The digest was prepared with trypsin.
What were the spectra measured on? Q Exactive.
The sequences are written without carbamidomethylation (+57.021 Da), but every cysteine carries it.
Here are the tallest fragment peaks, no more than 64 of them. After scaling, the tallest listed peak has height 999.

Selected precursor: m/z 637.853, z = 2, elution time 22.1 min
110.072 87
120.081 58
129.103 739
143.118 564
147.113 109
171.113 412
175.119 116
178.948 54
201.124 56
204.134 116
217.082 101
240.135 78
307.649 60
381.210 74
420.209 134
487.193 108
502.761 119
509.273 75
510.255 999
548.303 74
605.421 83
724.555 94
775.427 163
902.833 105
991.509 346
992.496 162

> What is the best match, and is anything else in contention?
#1 AVISEVQKSEGK, high, 99%

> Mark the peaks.
y1 = 147.113 | y2 = 204.134 | y4 = 420.209 | y5 = 548.303 | y7 = 775.427 | y9 = 991.509 | b2 = 171.113 | y1-H2O = 129.103 | a2 = 143.118

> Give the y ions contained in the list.
y1, y2, y4, y5, y7 and y9.

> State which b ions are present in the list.
b2.